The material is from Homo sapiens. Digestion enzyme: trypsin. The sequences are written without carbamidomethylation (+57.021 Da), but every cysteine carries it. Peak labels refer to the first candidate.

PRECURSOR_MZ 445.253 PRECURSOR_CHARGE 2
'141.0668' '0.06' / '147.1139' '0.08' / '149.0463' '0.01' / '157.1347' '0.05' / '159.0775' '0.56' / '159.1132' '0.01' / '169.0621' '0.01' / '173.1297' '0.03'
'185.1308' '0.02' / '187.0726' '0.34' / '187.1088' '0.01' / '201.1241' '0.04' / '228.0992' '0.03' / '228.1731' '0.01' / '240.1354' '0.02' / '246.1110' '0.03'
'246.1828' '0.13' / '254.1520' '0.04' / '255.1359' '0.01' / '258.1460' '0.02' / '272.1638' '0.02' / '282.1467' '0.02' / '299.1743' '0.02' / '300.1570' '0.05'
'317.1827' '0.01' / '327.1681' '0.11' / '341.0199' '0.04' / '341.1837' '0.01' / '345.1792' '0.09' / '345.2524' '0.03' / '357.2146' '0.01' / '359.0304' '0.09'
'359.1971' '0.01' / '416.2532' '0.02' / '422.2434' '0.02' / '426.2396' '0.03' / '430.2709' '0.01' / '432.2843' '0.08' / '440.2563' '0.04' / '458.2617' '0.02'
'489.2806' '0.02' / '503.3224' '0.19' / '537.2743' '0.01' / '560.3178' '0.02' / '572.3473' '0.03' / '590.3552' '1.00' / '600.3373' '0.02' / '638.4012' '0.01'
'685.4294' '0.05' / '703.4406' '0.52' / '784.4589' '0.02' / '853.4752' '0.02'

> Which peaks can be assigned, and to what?
* 590.3552 = y(6)
* 159.0775 = a(2)
* 703.4406 = y(7)
* 187.0726 = b(2)
* 503.3224 = y(5)
* 246.1828 = y(2)
* 345.1792 = int. SASV
* 432.2843 = y(4)
* 147.1139 = y(1)
* 685.4294 = y(7)-18
* 157.1347 = int. AL-28
* 300.1570 = b(3)
* 201.1241 = int. LS
* 246.1110 = int. SAS
* 345.2524 = y(3)
* 572.3473 = y(6)-18
* 228.0992 = int. SAS-18
* 173.1297 = int. LS-28
* 240.1354 = int. ASV-18
* 258.1460 = int. ASV
* 185.1308 = int. AL
* 272.1638 = a(3)
* 282.1467 = b(3)-18
* 228.1731 = y(2)-18
* 187.1088 = int. SV
* 159.1132 = int. SV-28
* 359.1971 = int. LSAS
* 357.2146 = int. ASVV
* 169.0621 = b(2)-18

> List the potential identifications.
DALSASVVK (99%)

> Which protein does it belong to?
Secreted phosphoprotein 24 (SPP2, Q13103), residues 42 to 50.

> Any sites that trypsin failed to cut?
None.